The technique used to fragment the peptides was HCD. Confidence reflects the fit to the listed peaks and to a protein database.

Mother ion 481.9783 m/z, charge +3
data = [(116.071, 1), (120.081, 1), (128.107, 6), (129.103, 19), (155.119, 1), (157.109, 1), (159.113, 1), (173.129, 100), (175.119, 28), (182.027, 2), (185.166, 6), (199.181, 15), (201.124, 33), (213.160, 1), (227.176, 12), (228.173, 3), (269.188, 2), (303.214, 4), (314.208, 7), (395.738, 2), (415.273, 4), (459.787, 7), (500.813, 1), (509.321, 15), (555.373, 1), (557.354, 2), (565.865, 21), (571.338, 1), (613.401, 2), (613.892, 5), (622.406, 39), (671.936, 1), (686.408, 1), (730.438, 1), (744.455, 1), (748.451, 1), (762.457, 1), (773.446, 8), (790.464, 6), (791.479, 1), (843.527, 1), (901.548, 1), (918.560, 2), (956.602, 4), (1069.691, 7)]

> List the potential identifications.
TVILVKSMLRKR
Match confidence: 0.99

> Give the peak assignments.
{"157.109": "y1-H2O", "173.129": "a2", "175.119": "y1", "185.166": "internal VI-CO", "199.181": "internal IL-CO", "201.124": "b2", "213.160": "internal VI", "227.176": "internal IL", "228.173": "internal VK", "303.214": "y2", "314.208": "b3", "395.738": "y6^2+", "415.273": "y10^3+", "459.787": "y7^2+", "500.813": "y8-NH3^2+", "509.321": "y8^2+", "555.373": "y4-NH3", "557.354": "y9-NH3^2+", "565.865": "y9^2+", "613.401": "y10-H2O^2+", "613.892": "y10-NH3^2+", "622.406": "y10^2+", "671.936": "y11^2+", "686.408": "y5-NH3", "773.446": "y6-NH3", "790.464": "y6", "901.548": "y7-NH3", "918.560": "y7"}